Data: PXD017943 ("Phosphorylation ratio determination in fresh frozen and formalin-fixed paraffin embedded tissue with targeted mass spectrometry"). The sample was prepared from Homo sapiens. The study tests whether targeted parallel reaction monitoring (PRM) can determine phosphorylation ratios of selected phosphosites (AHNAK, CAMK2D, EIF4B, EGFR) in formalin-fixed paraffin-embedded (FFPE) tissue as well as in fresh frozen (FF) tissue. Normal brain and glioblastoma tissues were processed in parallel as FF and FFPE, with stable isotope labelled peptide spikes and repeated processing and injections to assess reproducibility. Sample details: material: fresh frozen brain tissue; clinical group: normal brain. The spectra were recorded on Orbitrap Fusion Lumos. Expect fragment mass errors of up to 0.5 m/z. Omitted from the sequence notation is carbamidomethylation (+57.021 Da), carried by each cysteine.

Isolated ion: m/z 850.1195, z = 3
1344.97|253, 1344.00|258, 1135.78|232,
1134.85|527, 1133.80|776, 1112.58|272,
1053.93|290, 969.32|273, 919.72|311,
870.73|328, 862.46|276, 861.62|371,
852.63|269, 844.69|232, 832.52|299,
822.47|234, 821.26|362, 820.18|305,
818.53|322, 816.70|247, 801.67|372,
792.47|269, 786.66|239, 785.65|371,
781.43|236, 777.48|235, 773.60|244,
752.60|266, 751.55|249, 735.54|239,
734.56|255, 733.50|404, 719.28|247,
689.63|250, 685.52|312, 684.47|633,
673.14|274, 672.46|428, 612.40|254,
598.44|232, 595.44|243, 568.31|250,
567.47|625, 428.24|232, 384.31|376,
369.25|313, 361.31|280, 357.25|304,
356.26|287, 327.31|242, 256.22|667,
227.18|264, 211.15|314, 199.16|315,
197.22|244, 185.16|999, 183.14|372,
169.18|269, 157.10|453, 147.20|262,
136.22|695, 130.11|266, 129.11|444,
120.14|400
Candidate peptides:
- IAAAGLDVTS[Phospho]PEPLPTNHPLLTLK, probability 90%
- IAAAGLDVT[Phospho]SPEPLPTNHPLLTLK, probability 5%
Same sequence; the site is what is uncertain.
PTMs: phosphorylation on S10
Calculated monoisotopic mass: 2547.3350 Da
Explained intensity: 42%
Bond coverage: 12 of 23
From protein: Glyoxylate reductase/hydroxypyruvate reductase (GRHPR, Q9UBQ7)
Protein's organism: Homo sapiens
Residues the ladder does not order: I1-A2, L6-D7, T9-S10, P11-E12, P13-L14, P15-H18, P19-L21, T22-L23
Marked peaks (first sequence):
147.20  y1 +K
361.31  y3 +TL
684.47  y6 +PLL
1133.80  y10
567.47  y10++
672.46  y12++ +PL
785.65  y14++ +PE
919.72  y16++ +TS[Phospho]
969.32  y17++ +V
185.16  b2 +IA
256.22  b3 +A
327.31  b4 +A
384.31  b5 +G
612.40  b7 +LD
129.11  y1-H2O
820.18  y15-H3PO4++
870.73  y16-H3PO4++
157.10  a2
356.26  a5 or b8++
685.52  y6 iso1
1134.85  y10 iso1